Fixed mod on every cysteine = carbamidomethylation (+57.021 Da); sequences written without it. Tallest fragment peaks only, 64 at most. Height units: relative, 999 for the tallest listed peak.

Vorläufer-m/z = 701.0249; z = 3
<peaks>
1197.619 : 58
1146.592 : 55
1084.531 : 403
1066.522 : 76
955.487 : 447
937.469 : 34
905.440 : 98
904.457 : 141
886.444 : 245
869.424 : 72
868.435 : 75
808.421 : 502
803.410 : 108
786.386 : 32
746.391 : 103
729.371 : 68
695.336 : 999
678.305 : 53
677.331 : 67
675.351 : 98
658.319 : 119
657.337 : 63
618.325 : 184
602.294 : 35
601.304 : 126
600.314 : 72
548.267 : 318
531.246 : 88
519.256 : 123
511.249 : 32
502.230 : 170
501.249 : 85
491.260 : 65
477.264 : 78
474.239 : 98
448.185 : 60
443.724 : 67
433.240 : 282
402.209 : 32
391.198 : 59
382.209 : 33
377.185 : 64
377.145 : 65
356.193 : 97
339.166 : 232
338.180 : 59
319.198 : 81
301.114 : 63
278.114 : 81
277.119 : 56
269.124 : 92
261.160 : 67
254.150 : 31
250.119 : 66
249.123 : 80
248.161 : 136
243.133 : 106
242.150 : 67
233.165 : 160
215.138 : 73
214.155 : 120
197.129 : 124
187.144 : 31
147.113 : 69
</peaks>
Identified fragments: 147.113 (y_1) | 187.144 (internal-TI-CO) | 197.129 (internal-TI-H2O) | 214.155 (a_2) | 215.138 (internal-TI) | 233.165 (internal-FI-CO) | 242.150 (b_2) | 243.133 (internal-IE) | 248.161 (y_2) | 249.123 (internal-EF-CO) | 250.119 (internal-NY-CO) | 261.160 (internal-FI) | 277.119 (internal-EF) | 278.114 (internal-NY) | 301.114 (internal-DNA) | 319.198 (y_3) | 338.180 (b_3-H2O) | 339.166 (b_3-NH3) | 356.193 (b_3) | 377.145 (internal-FDN) | 377.185 (internal-NYV) | 391.198 (internal-INY) | 433.240 (y_4) | 448.185 (internal-FDNA) | 491.260 (a_4) | 501.249 (b_4-H2O) | 502.230 (b_4-NH3) | 519.256 (b_4) | 531.246 (y_5-NH3) | 548.267 (y_5) | 600.314 (b_5-H2O) | 601.304 (b_5-NH3) | 618.325 (b_5) | 657.337 (b_6-H2O) | 658.319 (b_6-NH3) | 675.351 (b_6) | 677.331 (y_6-H2O) | 678.305 (y_6-NH3) | 695.336 (y_6) | 746.391 (b_7) | 786.386 (b_8-NH3) | 803.410 (b_8) | 808.421 (y_7) | 886.444 (b_9-H2O) | 904.457 (b_9) | 937.469 (y_8-H2O) | 955.487 (y_8) | 1066.522 (y_9-H2O) | 1084.531 (y_9) | 1146.592 (b_11) | 1197.619 (y_10)
What it could be: {"QINYVGAGTIEFIFDNATK": "99%"}
PTMs: none
Calculated monoisotopic mass: 2100.0528 Da
Matched intensity: 90%
Backbone bonds with an ion: 17 of 18
Observed mass: 2100.053 Da
Order not fixed by the main ion series: Q1-I2

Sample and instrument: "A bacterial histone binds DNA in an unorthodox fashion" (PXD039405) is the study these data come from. Sample conditions: organism: Bdellovibrio bacteriovorus; material: cells; extract: whole cell extract; method: Q Exactive, HCD, 120 min gradient. Cleaved with trypsin. Fragmentation method: HCD.